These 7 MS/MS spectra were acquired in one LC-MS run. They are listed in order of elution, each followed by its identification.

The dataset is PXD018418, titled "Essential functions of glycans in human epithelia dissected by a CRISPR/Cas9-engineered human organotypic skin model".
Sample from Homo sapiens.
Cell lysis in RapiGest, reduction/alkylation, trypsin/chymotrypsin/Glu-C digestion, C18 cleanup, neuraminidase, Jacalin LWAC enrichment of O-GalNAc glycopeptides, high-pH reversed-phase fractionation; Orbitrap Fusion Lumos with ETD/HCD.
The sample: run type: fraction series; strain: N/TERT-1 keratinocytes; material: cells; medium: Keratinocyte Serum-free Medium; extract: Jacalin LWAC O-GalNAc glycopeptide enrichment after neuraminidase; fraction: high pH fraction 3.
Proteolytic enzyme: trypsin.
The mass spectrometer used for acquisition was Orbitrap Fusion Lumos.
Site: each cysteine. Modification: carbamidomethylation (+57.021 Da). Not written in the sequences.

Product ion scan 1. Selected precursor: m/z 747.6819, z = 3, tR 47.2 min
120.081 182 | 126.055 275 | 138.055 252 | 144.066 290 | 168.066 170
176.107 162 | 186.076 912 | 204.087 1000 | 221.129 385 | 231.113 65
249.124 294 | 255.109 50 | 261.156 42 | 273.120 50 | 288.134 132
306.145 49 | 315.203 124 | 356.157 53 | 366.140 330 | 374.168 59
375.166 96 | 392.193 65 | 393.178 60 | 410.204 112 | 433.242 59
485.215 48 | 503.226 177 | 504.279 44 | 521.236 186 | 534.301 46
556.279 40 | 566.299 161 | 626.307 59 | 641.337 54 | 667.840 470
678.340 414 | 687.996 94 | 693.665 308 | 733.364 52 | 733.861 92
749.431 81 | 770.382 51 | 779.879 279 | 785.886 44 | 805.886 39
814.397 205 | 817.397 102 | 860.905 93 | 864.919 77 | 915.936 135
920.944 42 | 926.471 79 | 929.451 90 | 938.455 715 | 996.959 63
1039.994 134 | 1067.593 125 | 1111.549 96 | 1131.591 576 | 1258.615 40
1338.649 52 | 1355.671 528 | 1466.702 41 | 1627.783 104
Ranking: {"FTGSQPFGQGVEHATANK with O-linked sugar of composition HexNAc1Hex1 (+365.132 Da) (unlocalised)": "90%"}
Peaks accounted for:
120.081 182 (Imm-F) | 126.055 275 (none) | 138.055 252 (oxonium HexNAc fragment) | 144.066 290 (oxonium HexNAc fragment) | 168.066 170 (oxonium HexNAc-2H2O)
176.107 162 (none) | 186.076 912 (oxonium HexNAc-H2O) | 204.087 1000 (oxonium HexNAc) | 221.129 385 (a2) | 231.113 65 (b2-H2O)
249.124 294 (b2) | 255.109 50 (int. GSQ-H2O) | 261.156 42 (y2) | 273.120 50 (int. GSQ) | 288.134 132 (b3-H2O)
306.145 49 (b3) | 315.203 124 (none) | 356.157 53 (none) | 366.140 330 (oxonium HexHexNAc) | 374.168 59 (int. TGSQ)
375.166 96 (b4-H2O) | 392.193 65 (none) | 393.178 60 (b4) | 410.204 112 (none) | 433.242 59 (y4)
485.215 48 (none) | 503.226 177 (b5-H2O) | 504.279 44 (y5) | 521.236 186 (b5) | 534.301 46 (none)
556.279 40 (y11++) | 566.299 161 (none) | 626.307 59 (none) | 641.337 54 (y6) | 667.840 470 (none)
678.340 414 (y13++) | 687.996 94 (none) | 693.665 308 (Y1+++) | 733.364 52 (y14-H2O++) | 733.861 92 (y14-NH3++)
749.431 81 (none) | 770.382 51 (y7) | 779.879 279 (none) | 785.886 44 (y15++) | 805.886 39 (y16-NH3++)
814.397 205 (y16++) | 817.397 102 (none) | 860.905 93 (none) | 864.919 77 (y17++) | 915.936 135 (none)
920.944 42 (none) | 926.471 79 (y9) | 929.451 90 (none) | 938.455 715 (Y0++) | 996.959 63 (none)
1039.994 134 (Y1++) | 1067.593 125 (none) | 1111.549 96 (y11) | 1131.591 576 (none) | 1258.615 40 (y12)
1338.649 52 (y13-NH3) | 1355.671 528 (y13) | 1466.702 41 (y14-NH3) | 1627.783 104 (y16)

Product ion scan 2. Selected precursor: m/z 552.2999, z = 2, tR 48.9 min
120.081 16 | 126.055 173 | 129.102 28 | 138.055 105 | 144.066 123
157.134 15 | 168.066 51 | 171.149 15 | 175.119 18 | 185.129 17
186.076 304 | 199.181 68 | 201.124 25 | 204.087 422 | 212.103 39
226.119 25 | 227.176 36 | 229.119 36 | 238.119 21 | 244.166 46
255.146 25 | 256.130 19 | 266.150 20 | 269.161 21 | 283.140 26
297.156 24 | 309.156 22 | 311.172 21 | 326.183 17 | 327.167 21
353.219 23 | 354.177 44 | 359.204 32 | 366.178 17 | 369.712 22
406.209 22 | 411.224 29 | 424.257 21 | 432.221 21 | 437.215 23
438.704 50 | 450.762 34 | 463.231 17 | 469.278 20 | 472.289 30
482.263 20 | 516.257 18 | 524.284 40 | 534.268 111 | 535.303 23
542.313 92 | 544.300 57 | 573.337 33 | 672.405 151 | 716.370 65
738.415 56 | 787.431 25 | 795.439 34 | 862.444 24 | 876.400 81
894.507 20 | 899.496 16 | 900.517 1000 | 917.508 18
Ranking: {"IDVTLSPR with O-linked sugar of composition HexNAc1 (+203.079 Da) (unlocalised)": "90%"}
Peaks accounted for:
120.081 16 (none) | 126.055 173 (none) | 129.102 28 (none) | 138.055 105 (oxonium HexNAc fragment) | 144.066 123 (oxonium HexNAc fragment)
157.134 15 (none) | 168.066 51 (oxonium HexNAc-2H2O) | 171.149 15 (none) | 175.119 18 (y1) | 185.129 17 (none)
186.076 304 (oxonium HexNAc-H2O) | 199.181 68 (none) | 201.124 25 (a2) | 204.087 422 (oxonium HexNAc) | 212.103 39 (none)
226.119 25 (none) | 227.176 36 (none) | 229.119 36 (b2) | 238.119 21 (none) | 244.166 46 (none)
255.146 25 (y2-NH3) | 256.130 19 (none) | 266.150 20 (none) | 269.161 21 (none) | 283.140 26 (none)
297.156 24 (none) | 309.156 22 (none) | 311.172 21 (none) | 326.183 17 (none) | 327.167 21 (none)
353.219 23 (none) | 354.177 44 (none) | 359.204 32 (y3) | 366.178 17 (none) | 369.712 22 (none)
406.209 22 (none) | 411.224 29 (b4-H2O) | 424.257 21 (none) | 432.221 21 (none) | 437.215 23 (none)
438.704 50 (none) | 450.762 34 (Y0++) | 463.231 17 (none) | 469.278 20 (none) | 472.289 30 (y4)
482.263 20 (none) | 516.257 18 (none) | 524.284 40 (none) | 534.268 111 (none) | 535.303 23 (none)
542.313 92 (none) | 544.300 57 (none) | 573.337 33 (y5) | 672.405 151 (y6) | 716.370 65 (none)
738.415 56 (none) | 787.431 25 (y7) | 795.439 34 (none) | 862.444 24 (none) | 876.400 81 (none)
894.507 20 (none) | 899.496 16 (none) | 900.517 1000 (Y0) | 917.508 18 (none)

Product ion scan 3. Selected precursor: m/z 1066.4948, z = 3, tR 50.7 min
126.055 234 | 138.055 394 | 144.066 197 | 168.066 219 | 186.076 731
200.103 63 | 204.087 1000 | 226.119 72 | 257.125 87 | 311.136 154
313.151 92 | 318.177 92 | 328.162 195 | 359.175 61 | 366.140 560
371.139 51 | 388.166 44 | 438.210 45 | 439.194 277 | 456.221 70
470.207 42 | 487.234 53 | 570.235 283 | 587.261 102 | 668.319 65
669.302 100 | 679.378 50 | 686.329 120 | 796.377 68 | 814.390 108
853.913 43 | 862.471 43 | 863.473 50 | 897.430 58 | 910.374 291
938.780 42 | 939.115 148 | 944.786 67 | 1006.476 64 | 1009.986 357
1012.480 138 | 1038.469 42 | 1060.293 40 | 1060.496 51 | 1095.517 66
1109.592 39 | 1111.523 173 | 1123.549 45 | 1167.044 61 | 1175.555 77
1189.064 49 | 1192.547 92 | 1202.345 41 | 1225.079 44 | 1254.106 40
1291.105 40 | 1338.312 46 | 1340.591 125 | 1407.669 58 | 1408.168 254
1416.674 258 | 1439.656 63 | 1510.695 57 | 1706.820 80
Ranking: {"QAQQMVQPQSPVAVSQSKPGCYDNGK, carrying O-linked sugar of composition HexNAc1Hex1 (+365.132 Da) at an undetermined site": "90%"}
Peaks accounted for:
126.055 234 (none) | 138.055 394 (oxonium HexNAc fragment) | 144.066 197 (oxonium HexNAc fragment) | 168.066 219 (oxonium HexNAc-2H2O) | 186.076 731 (oxonium HexNAc-H2O)
200.103 63 (b2) | 204.087 1000 (oxonium HexNAc) | 226.119 72 (int. QP) | 257.125 87 (int. QQ) | 311.136 154 (b3-NH3)
313.151 92 (int. PQS) | 318.177 92 (y3) | 328.162 195 (b3) | 359.175 61 (int. QMV) | 366.140 560 (oxonium HexHexNAc)
371.139 51 (none) | 388.166 44 (int. QQM) | 438.210 45 (b4-H2O) | 439.194 277 (b4-NH3) | 456.221 70 (b4)
470.207 42 (none) | 487.234 53 (int. QQMV) | 570.235 283 (b5-NH3) | 587.261 102 (b5) | 668.319 65 (b6-H2O)
669.302 100 (b6-NH3) | 679.378 50 (none) | 686.329 120 (b6) | 796.377 68 (b7-H2O) | 814.390 108 (b7)
853.913 43 (y16++) | 862.471 43 (none) | 863.473 50 (none) | 897.430 58 (y17++) | 910.374 291 (y8)
938.780 42 (none) | 939.115 148 (none) | 944.786 67 (Y0+++) | 1006.476 64 (none) | 1009.986 357 (y19++)
1012.480 138 (Y1+++) | 1038.469 42 (y9) | 1060.293 40 (none) | 1060.496 51 (none) | 1095.517 66 (none)
1109.592 39 (none) | 1111.523 173 (none) | 1123.549 45 (y21++) | 1167.044 61 (none) | 1175.555 77 (none)
1189.064 49 (y22++) | 1192.547 92 (none) | 1202.345 41 (none) | 1225.079 44 (none) | 1254.106 40 (none)
1291.105 40 (none) | 1338.312 46 (none) | 1340.591 125 (y12) | 1407.669 58 (none) | 1408.168 254 (none)
1416.674 258 (Y0++) | 1439.656 63 (y13) | 1510.695 57 (y14) | 1706.820 80 (y16)

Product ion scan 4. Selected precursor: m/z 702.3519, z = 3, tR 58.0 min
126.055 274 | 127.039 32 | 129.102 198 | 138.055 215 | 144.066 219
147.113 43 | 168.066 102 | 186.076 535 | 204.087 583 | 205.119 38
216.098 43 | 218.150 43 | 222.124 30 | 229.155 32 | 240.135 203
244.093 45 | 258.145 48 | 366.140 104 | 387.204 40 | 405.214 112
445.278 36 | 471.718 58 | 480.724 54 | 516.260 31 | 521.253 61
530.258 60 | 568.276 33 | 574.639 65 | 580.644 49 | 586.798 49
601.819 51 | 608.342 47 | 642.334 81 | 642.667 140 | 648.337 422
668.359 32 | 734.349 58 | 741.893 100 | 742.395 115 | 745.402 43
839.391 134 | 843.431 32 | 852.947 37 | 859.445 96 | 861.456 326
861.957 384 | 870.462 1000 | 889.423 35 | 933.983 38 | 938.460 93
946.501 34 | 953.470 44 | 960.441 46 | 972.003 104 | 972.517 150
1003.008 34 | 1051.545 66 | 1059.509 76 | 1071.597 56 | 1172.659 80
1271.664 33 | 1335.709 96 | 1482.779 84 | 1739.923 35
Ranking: {"EKFYT[Glycan:O-HexNAc1Hex1]VINHYNLAK": "90%"}
Modifications: O-linked sugar of composition HexNAc1Hex1 on T5 | Elemental formula: C96H145N21O32 | Calculated monoisotopic mass: 2104.0365 Da | Cleavages seen: 10 of 13
Peaks accounted for:
126.055 274 (none) | 127.039 32 (none) | 129.102 198 (y1-H2O) | 138.055 215 (oxonium HexNAc fragment) | 144.066 219 (oxonium HexNAc fragment)
147.113 43 (y1) | 168.066 102 (oxonium HexNAc-2H2O) | 186.076 535 (oxonium HexNAc-H2O) | 204.087 583 (oxonium HexNAc) | 205.119 38 (none)
216.098 43 (none) | 218.150 43 (y2) | 222.124 30 (none) | 229.155 32 (none) | 240.135 203 (b2-H2O)
244.093 45 (none) | 258.145 48 (b2) | 366.140 104 (oxonium HexHexNAc) | 387.204 40 (b3-H2O) | 405.214 112 (b3)
445.278 36 (y4) | 471.718 58 (none) | 480.724 54 (none) | 516.260 31 (none) | 521.253 61 (none)
530.258 60 (none) | 568.276 33 (b4) | 574.639 65 (none) | 580.644 49 (Y0+++) | 586.798 49 (none)
601.819 51 (none) | 608.342 47 (y5) | 642.334 81 (none) | 642.667 140 (none) | 648.337 422 (none)
668.359 32 (y11++) | 734.349 58 (none) | 741.893 100 (y12++) | 742.395 115 (y12++ M+1) | 745.402 43 (y6)
839.391 134 (none) | 843.431 32 (none) | 852.947 37 (none) | 859.445 96 (y7) | 861.456 326 (none)
861.957 384 (none) | 870.462 1000 (Y0++) | 889.423 35 (none) | 933.983 38 (none) | 938.460 93 (none)
946.501 34 (none) | 953.470 44 (none) | 960.441 46 (none) | 972.003 104 (Y1++) | 972.517 150 (none)
1003.008 34 (none) | 1051.545 66 (none) | 1059.509 76 (none) | 1071.597 56 (y9) | 1172.659 80 (none)
1271.664 33 (none) | 1335.709 96 (y11) | 1482.779 84 (y12) | 1739.923 35 (Y0)

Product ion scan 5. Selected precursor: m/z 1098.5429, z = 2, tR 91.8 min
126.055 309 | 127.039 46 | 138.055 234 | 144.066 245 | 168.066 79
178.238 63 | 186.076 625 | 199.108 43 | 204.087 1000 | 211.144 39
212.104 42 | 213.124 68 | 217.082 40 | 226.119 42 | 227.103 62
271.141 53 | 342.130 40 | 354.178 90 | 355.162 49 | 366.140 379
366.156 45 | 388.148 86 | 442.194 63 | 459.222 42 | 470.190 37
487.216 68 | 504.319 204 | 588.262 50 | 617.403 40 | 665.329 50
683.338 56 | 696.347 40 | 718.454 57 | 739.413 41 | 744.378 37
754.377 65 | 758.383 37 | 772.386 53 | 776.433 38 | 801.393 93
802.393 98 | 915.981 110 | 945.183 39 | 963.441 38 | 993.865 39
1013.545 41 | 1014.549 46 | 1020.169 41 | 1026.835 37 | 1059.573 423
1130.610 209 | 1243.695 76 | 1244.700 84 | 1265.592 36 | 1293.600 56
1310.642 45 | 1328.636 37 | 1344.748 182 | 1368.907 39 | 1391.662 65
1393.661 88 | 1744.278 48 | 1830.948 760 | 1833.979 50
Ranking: {"SENGVTLAPEDTLPFLK with O-linked sugar of composition HexNAc1Hex1 (+365.132 Da); the site is not settled": "90%"}
Peaks accounted for:
126.055 309 (none) | 127.039 46 (none) | 138.055 234 (oxonium HexNAc fragment) | 144.066 245 (oxonium HexNAc fragment) | 168.066 79 (oxonium HexNAc-2H2O)
178.238 63 (none) | 186.076 625 (oxonium HexNAc-H2O) | 199.108 43 (int. PE-CO) | 204.087 1000 (oxonium HexNAc) | 211.144 39 (int. LP)
212.104 42 (none) | 213.124 68 (none) | 217.082 40 (b2) | 226.119 42 (none) | 227.103 62 (int. PE)
271.141 53 (int. NGV) | 342.130 40 (int. PED) | 354.178 90 (none) | 355.162 49 (none) | 366.140 379 (oxonium HexHexNAc)
366.156 45 (none) | 388.148 86 (b4) | 442.194 63 (none) | 459.222 42 (a5) | 470.190 37 (b5-NH3)
487.216 68 (b5) | 504.319 204 (y4) | 588.262 50 (b6) | 617.403 40 (y5) | 665.329 50 (none)
683.338 56 (b7-H2O) | 696.347 40 (none) | 718.454 57 (y6) | 739.413 41 (none) | 744.378 37 (none)
754.377 65 (b8-H2O) | 758.383 37 (none) | 772.386 53 (b8) | 776.433 38 (none) | 801.393 93 (none)
802.393 98 (none) | 915.981 110 (Y0++) | 945.183 39 (none) | 963.441 38 (none) | 993.865 39 (none)
1013.545 41 (none) | 1014.549 46 (none) | 1020.169 41 (none) | 1026.835 37 (none) | 1059.573 423 (y9)
1130.610 209 (y10) | 1243.695 76 (y11) | 1244.700 84 (y11 M+1) | 1265.592 36 (none) | 1293.600 56 (none)
1310.642 45 (none) | 1328.636 37 (none) | 1344.748 182 (y12) | 1368.907 39 (none) | 1391.662 65 (none)
1393.661 88 (none) | 1744.278 48 (none) | 1830.948 760 (Y0) | 1833.979 50 (none)

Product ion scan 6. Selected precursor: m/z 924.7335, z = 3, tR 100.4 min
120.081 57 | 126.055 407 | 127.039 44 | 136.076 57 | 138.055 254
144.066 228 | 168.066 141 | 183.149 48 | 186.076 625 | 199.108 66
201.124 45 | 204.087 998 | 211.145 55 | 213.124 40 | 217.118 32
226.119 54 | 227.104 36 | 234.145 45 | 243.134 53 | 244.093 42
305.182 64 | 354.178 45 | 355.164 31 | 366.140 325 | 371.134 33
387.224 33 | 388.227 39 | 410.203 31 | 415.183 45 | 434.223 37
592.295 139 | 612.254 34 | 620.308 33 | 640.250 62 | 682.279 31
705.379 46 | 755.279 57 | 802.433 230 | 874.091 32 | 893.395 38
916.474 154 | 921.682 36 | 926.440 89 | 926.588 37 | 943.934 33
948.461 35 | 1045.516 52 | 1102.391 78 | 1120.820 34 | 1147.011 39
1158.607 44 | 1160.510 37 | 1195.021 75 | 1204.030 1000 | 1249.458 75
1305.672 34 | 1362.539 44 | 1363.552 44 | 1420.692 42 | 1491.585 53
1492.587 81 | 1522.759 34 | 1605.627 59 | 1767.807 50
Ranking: {"DSWNHDMTDFLENPLGTEASK plus O-linked sugar of composition HexNAc1Hex1 (+365.132 Da), site not determined": "90%"}
Peaks accounted for:
120.081 57 (Imm-F) | 126.055 407 (none) | 127.039 44 (none) | 136.076 57 (none) | 138.055 254 (oxonium HexNAc fragment)
144.066 228 (oxonium HexNAc fragment) | 168.066 141 (oxonium HexNAc-2H2O) | 183.149 48 (int. PL-CO) | 186.076 625 (oxonium HexNAc-H2O) | 199.108 66 (none)
201.124 45 (none) | 204.087 998 (oxonium HexNAc) | 211.145 55 (int. PL) | 213.124 40 (none) | 217.118 32 (y2-NH3)
226.119 54 (none) | 227.104 36 (none) | 234.145 45 (y2) | 243.134 53 (int. LE) | 244.093 42 (int. EN)
305.182 64 (y3) | 354.178 45 (none) | 355.164 31 (none) | 366.140 325 (oxonium HexHexNAc) | 371.134 33 (b3-H2O)
387.224 33 (none) | 388.227 39 (none) | 410.203 31 (none) | 415.183 45 (none) | 434.223 37 (y4)
592.295 139 (y6) | 612.254 34 (a5) | 620.308 33 (none) | 640.250 62 (b5) | 682.279 31 (none)
705.379 46 (y7) | 755.279 57 (b6) | 802.433 230 (y8) | 874.091 32 (none) | 893.395 38 (none)
916.474 154 (y9) | 921.682 36 (none) | 926.440 89 (none) | 926.588 37 (none) | 943.934 33 (y17-H2O++)
948.461 35 (none) | 1045.516 52 (y10) | 1102.391 78 (b9) | 1120.820 34 (none) | 1147.011 39 (none)
1158.607 44 (y11) | 1160.510 37 (none) | 1195.021 75 (none) | 1204.030 1000 (Y0++) | 1249.458 75 (b10)
1305.672 34 (y12) | 1362.539 44 (b11) | 1363.552 44 (b11 M+1) | 1420.692 42 (y13) | 1491.585 53 (b12)
1492.587 81 (b12 M+1) | 1522.759 34 (none) | 1605.627 59 (b13) | 1767.807 50 (y16)

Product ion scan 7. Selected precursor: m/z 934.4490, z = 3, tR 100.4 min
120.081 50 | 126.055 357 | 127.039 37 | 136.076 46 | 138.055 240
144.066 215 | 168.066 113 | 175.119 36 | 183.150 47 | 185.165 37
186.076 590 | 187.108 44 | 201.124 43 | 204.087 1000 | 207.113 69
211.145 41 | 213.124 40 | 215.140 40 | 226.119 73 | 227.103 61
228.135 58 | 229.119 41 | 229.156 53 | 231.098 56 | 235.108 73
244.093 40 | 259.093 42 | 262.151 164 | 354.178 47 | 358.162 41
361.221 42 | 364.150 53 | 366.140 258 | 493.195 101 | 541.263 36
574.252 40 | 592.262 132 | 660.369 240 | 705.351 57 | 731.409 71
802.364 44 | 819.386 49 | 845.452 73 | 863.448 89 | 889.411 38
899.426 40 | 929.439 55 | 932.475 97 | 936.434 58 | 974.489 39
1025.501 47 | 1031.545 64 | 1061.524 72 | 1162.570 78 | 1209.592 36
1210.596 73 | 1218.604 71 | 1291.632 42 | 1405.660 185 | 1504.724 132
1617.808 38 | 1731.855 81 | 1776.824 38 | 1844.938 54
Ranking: {"SFEEVINLVDQTSENAPTTVSR, carrying O-linked sugar of composition HexNAc1Hex1 (+365.132 Da) at an undetermined site": "90%"}
Peaks accounted for:
120.081 50 (Imm-F) | 126.055 357 (none) | 127.039 37 (none) | 136.076 46 (none) | 138.055 240 (oxonium HexNAc fragment)
144.066 215 (oxonium HexNAc fragment) | 168.066 113 (oxonium HexNAc-2H2O) | 175.119 36 (y1) | 183.150 47 (none) | 185.165 37 (none)
186.076 590 (oxonium HexNAc-H2O) | 187.108 44 (int. VS) | 201.124 43 (int. TV) | 204.087 1000 (oxonium HexNAc) | 207.113 69 (a2)
211.145 41 (none) | 213.124 40 (none) | 215.140 40 (none) | 226.119 73 (none) | 227.103 61 (none)
228.135 58 (int. IN) | 229.119 41 (int. EV) | 229.156 53 (none) | 231.098 56 (int. EE-CO) | 235.108 73 (b2)
244.093 40 (int. DQ) | 259.093 42 (int. EE) | 262.151 164 (y2) | 354.178 47 (none) | 358.162 41 (int. EEV)
361.221 42 (y3) | 364.150 53 (b3) | 366.140 258 (oxonium HexHexNAc) | 493.195 101 (b4) | 541.263 36 (none)
574.252 40 (b5-H2O) | 592.262 132 (b5) | 660.369 240 (y6) | 705.351 57 (b6) | 731.409 71 (y7)
802.364 44 (b7-NH3) | 819.386 49 (b7) | 845.452 73 (y8) | 863.448 89 (none) | 889.411 38 (none)
899.426 40 (none) | 929.439 55 (none) | 932.475 97 (b8) | 936.434 58 (none) | 974.489 39 (y9)
1025.501 47 (none) | 1031.545 64 (b9) | 1061.524 72 (y10) | 1162.570 78 (y11) | 1209.592 36 (none)
1210.596 73 (none) | 1218.604 71 (Y0++) | 1291.632 42 (none) | 1405.660 185 (y13) | 1504.724 132 (y14)
1617.808 38 (y15) | 1731.855 81 (y16) | 1776.824 38 (b16) | 1844.938 54 (y17)